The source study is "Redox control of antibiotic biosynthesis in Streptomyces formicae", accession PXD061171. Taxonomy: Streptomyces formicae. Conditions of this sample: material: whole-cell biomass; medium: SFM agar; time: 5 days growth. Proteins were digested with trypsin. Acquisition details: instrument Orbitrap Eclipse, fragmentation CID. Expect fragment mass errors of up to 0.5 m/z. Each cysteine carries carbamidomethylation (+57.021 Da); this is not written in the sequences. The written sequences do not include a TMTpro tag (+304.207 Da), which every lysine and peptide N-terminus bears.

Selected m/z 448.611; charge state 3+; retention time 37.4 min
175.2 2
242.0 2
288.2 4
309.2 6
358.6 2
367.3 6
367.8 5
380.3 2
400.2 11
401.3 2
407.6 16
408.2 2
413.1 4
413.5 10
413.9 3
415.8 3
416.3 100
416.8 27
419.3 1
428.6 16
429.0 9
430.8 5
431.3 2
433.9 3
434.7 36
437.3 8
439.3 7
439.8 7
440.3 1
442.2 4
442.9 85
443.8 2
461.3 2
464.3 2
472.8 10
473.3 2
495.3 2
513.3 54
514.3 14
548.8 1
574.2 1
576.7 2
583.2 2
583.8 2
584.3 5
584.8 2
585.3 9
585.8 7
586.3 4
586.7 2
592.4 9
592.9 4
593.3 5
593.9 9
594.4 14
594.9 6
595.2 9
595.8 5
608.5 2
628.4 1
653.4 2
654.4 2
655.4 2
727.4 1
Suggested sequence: RRVDLPAGR
Chance of being right: 0.99
Molecular formula: C51[13C]7H103N19[15N]2O15
Bond coverage: 3 of 8
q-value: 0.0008
From protein: TldE/PmbA family protein, Actinobacterial subgroup (KY5_1722, A0A291Q4N7)
Observed mass: 1342.811 Da
Residues the ladder does not order: R1-D4, P6-G8
What each peak is:
400.2  y4
513.3  y5
416.3  b4^2
472.8  b5^2
585.3  b8^2
407.6  b4-H2O^2 or b4-NH3^2
401.3  y4 iso1
514.3  y5 iso1